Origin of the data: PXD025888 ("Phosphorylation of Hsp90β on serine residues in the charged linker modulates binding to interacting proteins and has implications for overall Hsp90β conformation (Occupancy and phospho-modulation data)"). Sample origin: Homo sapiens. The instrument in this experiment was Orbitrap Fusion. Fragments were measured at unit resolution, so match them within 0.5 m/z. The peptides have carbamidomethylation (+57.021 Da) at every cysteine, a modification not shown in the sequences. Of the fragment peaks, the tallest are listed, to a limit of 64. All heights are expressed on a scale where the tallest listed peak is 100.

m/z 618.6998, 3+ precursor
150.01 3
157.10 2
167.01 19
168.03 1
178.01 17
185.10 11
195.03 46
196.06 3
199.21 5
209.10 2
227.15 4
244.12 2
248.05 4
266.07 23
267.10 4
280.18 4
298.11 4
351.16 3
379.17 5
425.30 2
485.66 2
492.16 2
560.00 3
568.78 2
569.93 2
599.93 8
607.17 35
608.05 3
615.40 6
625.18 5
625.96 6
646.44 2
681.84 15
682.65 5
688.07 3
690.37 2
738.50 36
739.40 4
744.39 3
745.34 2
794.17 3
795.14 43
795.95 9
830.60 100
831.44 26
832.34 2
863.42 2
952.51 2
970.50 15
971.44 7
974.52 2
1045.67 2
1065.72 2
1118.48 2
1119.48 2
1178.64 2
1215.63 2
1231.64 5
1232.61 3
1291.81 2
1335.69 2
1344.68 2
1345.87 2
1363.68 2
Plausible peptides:
- GHALLILR[+10.0083]PEELGFLR[+10.0083] 0.99
Modifications: a heavy SILAC label on R8 and a heavy SILAC label on R16 | Theoretical neutral mass: 1853.0790 Da | Share of listed intensity explained: 68% | Backbone bonds with an ion: 10 of 15 | Protein match: ATP-dependent RNA helicase DDX18 (DDX18, Q9NVP1) | Taxon: Homo sapiens | Observed mass: 1853.078 Da | Stretches of unproven order: G1-H2, P9-E10, L12-F14
Assignments: a2 (167.01), b2-NH3 (178.01), y1 (185.10), b2 (195.03), b3-H2O (248.05), b3 (266.07), y2-H2O (280.18), y2 (298.11), a4 (351.16), b4 (379.17), b5 (492.16), y9^2+ (568.78), y5 (615.40), y11^2+ (681.84), y12^2+ (738.50), y6 (744.39), y13^2+ (795.14), y14^2+ (830.60), y8-H2O (952.51), y8 (970.50), y8 isotope (971.44), y10-H2O (1231.64)